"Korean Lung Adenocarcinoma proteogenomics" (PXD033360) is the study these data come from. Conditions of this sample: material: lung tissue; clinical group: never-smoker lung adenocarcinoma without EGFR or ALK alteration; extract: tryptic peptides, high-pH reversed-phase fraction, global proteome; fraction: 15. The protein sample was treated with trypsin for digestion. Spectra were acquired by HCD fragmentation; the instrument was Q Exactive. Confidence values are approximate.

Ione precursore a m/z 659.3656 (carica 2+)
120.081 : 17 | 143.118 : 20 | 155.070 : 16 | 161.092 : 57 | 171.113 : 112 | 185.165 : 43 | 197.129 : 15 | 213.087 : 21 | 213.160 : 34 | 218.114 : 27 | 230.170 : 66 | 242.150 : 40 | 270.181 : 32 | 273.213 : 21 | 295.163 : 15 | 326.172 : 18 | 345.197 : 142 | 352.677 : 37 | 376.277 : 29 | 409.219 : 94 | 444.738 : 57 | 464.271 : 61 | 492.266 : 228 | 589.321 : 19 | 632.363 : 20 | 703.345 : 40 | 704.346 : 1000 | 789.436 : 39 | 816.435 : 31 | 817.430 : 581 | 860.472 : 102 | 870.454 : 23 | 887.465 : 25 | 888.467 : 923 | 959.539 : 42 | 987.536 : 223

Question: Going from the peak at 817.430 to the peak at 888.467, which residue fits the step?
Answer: The distance between the peaks is 71.037, which fits the residue mass of alanine (A), 71.037.

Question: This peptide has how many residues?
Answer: Residue count: 11.

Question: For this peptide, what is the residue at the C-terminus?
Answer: A, that is, alanine.

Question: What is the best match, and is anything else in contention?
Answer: (tmt)-DFPDLAVLGAA (firm)

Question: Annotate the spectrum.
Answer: {"120.081": "imm(F)", "143.118": "int. AV-28", "161.092": "y2", "171.113": "int. AV", "185.165": "int. VL-28", "213.087": "int. PD", "213.160": "int. VL", "218.114": "y3", "230.170": "whole tag", "242.150": "int. LGA", "270.181": "int. VLG", "326.172": "int. PDL", "345.197": "b1", "464.271": "a2", "492.266": "b2", "589.321": "b3", "704.346": "b4", "789.436": "a5", "817.430": "b5", "860.472": "a6", "870.454": "b6-18", "888.467": "b6", "959.539": "a7", "987.536": "b7"}

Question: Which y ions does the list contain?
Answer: y2 and y3.

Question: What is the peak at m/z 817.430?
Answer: Peak m/z 817.430 -> b5: the first 5 residues (DFPDL), charge 1+.

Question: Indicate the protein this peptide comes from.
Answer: ADP-ribosylation factor-binding protein GGA2 (GGA2, Q9UJY4), residues 603 to 613.

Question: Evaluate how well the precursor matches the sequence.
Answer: Calculated m/z 659.3662 implies an error of -1.0 ppm.